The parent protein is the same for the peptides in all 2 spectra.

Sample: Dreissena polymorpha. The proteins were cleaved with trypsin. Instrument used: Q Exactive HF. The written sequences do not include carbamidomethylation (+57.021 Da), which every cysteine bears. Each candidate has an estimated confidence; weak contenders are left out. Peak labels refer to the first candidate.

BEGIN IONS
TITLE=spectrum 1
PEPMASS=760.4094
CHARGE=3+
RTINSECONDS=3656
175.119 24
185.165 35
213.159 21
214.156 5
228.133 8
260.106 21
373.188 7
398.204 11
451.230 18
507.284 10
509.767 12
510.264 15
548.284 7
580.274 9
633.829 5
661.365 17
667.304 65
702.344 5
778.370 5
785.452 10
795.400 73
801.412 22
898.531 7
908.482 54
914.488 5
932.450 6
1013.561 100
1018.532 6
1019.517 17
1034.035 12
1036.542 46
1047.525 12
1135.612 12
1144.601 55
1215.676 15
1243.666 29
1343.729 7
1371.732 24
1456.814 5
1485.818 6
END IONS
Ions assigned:
175.119	y1 +R
451.230	y3 +FE
580.274	y4 +E
667.304	y5 +S
795.400	y6 +K
398.204	y6^2
908.482	y7 +I
1036.542	y8 +Q
1135.612	y9 +V
633.829	y10^2 +M
1034.035	y17^2
213.159	b2 +VI
785.452	b7
898.531	b8 +I
1013.561	b9 +D
507.284	b9^2
1144.601	b10 +M
1243.666	b11 +V
1371.732	b12 +Q
778.370	y6-NH3
1018.532	y8-H2O
1019.517	y8-NH3
509.767	y8-H2O^2
510.264	y8-NH3^2
185.165	a2
1215.676	a11
1343.729	a12
228.133	int(VQ)
Suggested sequence: VIVTRSEIDMVQIKSEFER (very strong, 99%)

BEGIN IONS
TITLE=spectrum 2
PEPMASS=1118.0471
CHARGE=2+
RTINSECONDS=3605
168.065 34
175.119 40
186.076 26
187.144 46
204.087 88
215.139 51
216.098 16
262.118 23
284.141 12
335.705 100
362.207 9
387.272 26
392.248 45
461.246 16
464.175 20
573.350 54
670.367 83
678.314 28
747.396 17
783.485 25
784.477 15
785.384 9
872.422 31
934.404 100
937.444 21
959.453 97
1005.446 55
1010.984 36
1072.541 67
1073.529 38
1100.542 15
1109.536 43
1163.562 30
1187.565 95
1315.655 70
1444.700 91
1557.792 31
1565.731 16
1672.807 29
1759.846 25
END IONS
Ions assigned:
175.119	y1 +R
670.367	y6
785.384	y7 +D
872.422	y8 +S
959.453	y9 +S
1072.541	y10 +I
1187.565	y11 +D
1315.655	y12 +K
1444.700	y13 +E
1557.792	y14 +I
1672.807	y15 +D
1759.846	y16 +S
937.444	y17^2 +N
1010.984	y18^2 +F
215.139	b2 +TL
362.207	b3 +F
678.314	b6 +NSD
1163.562	b10
1565.731	b14
187.144	a2
1109.536	precursor-NH3^2
262.118	int(FN)
464.175	int(FNSD)
Suggested sequence: TLFNSDIEKDISSDTSGHLR (very strong, 99%)

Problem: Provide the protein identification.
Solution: Annexin (DPMN_098065, A0A9D4R6A9).

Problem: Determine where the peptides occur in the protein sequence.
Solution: TLFNSDIEKDISSDTSGHLR (140-159), VIVTRSEIDMVQIKSEFER (281-299).

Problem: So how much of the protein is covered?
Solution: They cover 39 of 328 residues (12%).